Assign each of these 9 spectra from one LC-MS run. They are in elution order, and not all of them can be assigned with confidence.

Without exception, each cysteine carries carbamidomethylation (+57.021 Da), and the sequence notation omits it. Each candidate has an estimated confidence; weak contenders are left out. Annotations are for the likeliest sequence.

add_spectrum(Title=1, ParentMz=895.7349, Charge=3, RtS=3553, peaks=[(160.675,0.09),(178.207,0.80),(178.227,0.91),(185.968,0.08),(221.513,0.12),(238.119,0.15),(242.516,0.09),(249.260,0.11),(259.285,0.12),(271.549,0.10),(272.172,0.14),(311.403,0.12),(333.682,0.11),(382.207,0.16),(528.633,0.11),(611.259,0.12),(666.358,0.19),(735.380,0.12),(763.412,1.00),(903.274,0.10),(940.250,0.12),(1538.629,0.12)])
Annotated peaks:
ion	m/z
b6	666.358
b6^2+	333.682
b7	763.412
b7^2+	382.207
Hits: {"IHTGEKPYECDECGK[GG]AFITCR": "possible"}

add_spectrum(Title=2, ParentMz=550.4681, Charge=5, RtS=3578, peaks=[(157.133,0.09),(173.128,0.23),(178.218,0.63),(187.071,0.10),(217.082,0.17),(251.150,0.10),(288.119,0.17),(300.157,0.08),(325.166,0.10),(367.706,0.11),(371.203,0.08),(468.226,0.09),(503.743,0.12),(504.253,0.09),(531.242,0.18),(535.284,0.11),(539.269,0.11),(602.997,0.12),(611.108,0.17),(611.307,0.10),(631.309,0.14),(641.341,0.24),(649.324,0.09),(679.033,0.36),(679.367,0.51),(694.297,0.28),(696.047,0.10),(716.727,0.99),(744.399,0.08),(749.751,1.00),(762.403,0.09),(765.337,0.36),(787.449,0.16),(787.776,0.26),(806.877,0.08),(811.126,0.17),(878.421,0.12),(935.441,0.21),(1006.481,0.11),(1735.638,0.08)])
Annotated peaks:
ion	m/z
y3	371.203
y4	531.242
y5	694.297
y6	765.337
y7	878.421
y8	935.441
y8^2+	468.226
y9	1006.481
y9^2+	503.743
b2	251.150
b4	535.284
b5	649.324
b5^2+	325.166
b6	762.403
b5-18	631.309
b6-18	744.399
Hits: {"IHFHNLQGEK[GG]FYNAGLAYCHSK": "confident"}
Mods: a diglycine remnant of ubiquitin on K10; Molecular formula: C124H178N36O34S

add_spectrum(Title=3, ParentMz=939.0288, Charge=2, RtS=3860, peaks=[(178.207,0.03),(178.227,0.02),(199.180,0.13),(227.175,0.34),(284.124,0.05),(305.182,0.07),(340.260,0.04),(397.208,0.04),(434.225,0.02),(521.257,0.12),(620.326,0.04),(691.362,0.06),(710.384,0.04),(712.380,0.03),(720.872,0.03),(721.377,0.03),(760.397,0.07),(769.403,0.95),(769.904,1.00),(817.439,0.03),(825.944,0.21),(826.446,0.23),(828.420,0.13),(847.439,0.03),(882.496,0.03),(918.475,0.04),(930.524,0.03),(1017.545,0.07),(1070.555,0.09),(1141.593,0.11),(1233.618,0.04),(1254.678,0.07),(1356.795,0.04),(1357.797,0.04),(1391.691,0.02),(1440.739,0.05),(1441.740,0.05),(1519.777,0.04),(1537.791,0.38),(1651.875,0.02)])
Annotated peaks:
ion	m/z
y3	305.182
y4	434.225
y5	521.257
y6	620.326
y7	691.362
y8	828.420
y9	1070.555
y10	1141.593
y11	1254.678
y13	1440.739
y13^2+	720.872
y14	1537.791
y14^2+	769.403
y15^2+	825.944
y16^2+	882.496
b2	227.175
b3	340.260
b12	1356.795
y14-18	1519.777
y14-18^2+	760.397
y15-17^2+	817.439
a2	199.180
precursor-17^2+	930.524
int. PGE	284.124
int. LPGE	397.208
int. PGELAK[GG]	710.384
y13^2+ isotope	721.377
y14^2+ isotope	769.904
y15^2+ isotope	826.446
b12 isotope	1357.797
y13 isotope	1441.740
Hits: {"LLLPGELAK[GG]HAVSEGTK": "confident"}
Mods: a diglycine remnant of ubiquitin on K9; Molecular formula: C83H141N23O26

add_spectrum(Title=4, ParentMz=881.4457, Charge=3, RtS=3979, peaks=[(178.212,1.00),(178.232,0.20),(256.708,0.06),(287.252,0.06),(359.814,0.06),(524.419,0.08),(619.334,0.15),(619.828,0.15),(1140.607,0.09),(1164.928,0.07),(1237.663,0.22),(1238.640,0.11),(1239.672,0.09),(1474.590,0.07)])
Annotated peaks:
ion	m/z
y10	1140.607
y11	1237.663
y11^2+	619.334
Hits: {"TEMK[GG]QGAPTSFLPPEASQLKPDR": "possible"}

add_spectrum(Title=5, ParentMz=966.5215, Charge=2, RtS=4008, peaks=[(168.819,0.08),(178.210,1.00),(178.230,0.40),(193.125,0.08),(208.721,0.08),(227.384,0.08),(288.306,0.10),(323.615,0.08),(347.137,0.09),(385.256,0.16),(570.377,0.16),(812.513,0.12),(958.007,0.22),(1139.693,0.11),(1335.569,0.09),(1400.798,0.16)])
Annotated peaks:
ion	m/z
y3	385.256
y5	570.377
y6	812.513
y9	1139.693
y11	1400.798
precursor-17^2+	958.007
int. TMN	347.137
Hits: {"ALDTMNFDVIK[GG]GKPIR": "probable"}
Mods: a diglycine remnant of ubiquitin on K11; Molecular formula: C85H142N24O25S

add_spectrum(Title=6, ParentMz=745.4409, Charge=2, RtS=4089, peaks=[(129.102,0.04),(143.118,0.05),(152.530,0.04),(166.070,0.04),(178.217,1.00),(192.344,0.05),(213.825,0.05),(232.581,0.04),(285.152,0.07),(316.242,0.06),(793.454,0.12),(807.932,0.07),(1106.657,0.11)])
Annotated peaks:
ion	m/z
y6	793.454
y9	1106.657
b3	285.152
y1-18	129.102
a2	143.118
Hits: {"VANVSLLALYK[GG]GK": "probable"}
Mods: a diglycine remnant of ubiquitin on K11; Molecular formula: C68H116N18O19

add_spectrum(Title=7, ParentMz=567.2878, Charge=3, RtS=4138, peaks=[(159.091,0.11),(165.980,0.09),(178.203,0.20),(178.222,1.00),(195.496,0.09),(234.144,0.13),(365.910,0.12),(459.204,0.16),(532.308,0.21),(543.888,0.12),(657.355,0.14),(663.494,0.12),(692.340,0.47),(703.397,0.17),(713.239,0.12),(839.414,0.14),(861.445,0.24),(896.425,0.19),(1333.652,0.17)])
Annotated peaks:
ion	m/z
y2	234.144
y5	532.308
y6	692.340
y7	839.414
y8	896.425
b5	657.355
b7	861.445
int. CAQV	459.204
Hits: {"VK[GG]LSDFGFCAQVSK": "probable"}
Mods: a diglycine remnant of ubiquitin on K2; Molecular formula: C75H118N20O23S

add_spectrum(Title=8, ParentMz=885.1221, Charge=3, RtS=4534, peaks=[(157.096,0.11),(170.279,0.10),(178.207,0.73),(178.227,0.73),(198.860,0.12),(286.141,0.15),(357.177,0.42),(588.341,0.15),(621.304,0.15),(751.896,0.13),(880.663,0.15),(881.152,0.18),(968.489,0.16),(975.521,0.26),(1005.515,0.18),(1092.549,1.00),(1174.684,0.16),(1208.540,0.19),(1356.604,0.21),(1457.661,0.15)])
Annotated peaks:
ion	m/z
y18^2+	1092.549
b2	157.096
b3	286.141
b4	357.177
Hits: {"GVEAIPEGSHIK[GG]DNEQALYELVK": "possible", "GVEAIPEGSHIKDNEQALYELVK[GG]": "unlikely"}

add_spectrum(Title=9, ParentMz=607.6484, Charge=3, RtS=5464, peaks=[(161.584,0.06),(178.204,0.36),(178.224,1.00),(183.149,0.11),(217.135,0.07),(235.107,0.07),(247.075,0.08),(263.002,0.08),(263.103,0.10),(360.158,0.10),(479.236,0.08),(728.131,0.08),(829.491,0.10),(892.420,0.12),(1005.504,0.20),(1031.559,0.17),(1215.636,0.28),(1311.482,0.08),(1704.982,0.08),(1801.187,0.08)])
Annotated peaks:
ion	m/z
y6	892.420
y7	1005.504
y9	1215.636
b2	263.103
a2	235.107
int. DMI	360.158
Hits: {"FDMIVPILEK[GG]MQDK": "likely", "FDMIVPILEKMQDK[GG]": "unlikely"}

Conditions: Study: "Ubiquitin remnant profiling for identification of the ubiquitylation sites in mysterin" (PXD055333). The sample was obtained from Homo sapiens. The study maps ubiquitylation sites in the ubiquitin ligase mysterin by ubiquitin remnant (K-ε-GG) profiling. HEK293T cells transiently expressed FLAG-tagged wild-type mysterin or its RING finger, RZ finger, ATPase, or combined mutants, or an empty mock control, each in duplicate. Sample conditions: strain: HEK293T; material: cells; genotype: mysterin RZ finger mutant (H4509A) overexpression; extract: K-ε-GG ubiquitin remnant peptide enrichment. Cleavage enzyme: trypsin. The mass spectrometer used was Orbitrap Fusion Lumos, with HCD as the fragmentation method.